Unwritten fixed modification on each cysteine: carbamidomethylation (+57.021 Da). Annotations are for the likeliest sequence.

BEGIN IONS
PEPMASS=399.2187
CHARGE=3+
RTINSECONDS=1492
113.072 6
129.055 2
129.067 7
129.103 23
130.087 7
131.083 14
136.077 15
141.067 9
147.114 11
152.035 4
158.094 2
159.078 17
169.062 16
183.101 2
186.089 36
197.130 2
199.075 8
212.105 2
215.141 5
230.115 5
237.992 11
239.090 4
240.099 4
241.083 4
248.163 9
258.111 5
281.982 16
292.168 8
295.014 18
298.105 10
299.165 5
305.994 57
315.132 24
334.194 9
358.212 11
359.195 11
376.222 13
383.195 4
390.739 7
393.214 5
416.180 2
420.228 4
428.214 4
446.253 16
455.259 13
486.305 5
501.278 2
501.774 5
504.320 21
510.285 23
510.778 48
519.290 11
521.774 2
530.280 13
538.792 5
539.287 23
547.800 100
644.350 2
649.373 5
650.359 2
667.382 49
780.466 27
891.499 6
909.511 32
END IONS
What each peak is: 147.114 is y1, 248.163 is y2, 376.222 is y3, 504.320 is y4, 667.382 is y5, 334.194 is y5++, 780.466 is y6, 390.739 is y6++, 909.511 is y7, 455.259 is y7++, 519.290 is y8++, 547.800 is y9++, 159.078 is b2, 416.180 is b4, 129.103 is y1-H2O, 130.087 is y1-NH3, 358.212 is y3-H2O, 359.195 is y3-NH3, 486.305 is y4-H2O, 649.373 is y5-H2O, 650.359 is y5-NH3, 891.499 is y7-H2O, 446.253 is y7-H2O++, 510.285 is y8-H2O++, 510.778 is y8-NH3++, 538.792 is y9-H2O++, 539.287 is y9-NH3++, 141.067 is b2-H2O, 131.083 is a2, 393.214 is parent-H2O+++, 158.094 is GQ-CO internal, 186.089 is GQ internal, 212.105 is QT-H2O internal, 230.115 is QT internal, 240.099 is QE-H2O internal, 258.111 is QE internal, 292.168 is YK internal, 315.132 is GQE internal, 420.228 is YKQ internal, 428.214 is GQEI internal, 136.077 is immonium Y
Potential peptides:
- TGQEIYKQTK (99%)
Chemical formula: C52H86N14O18
Residues whose order the peaks leave open: none

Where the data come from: The sample analysed here came from Homo sapiens. The proteins had been digested by trypsin. Fragmentation type: HCD.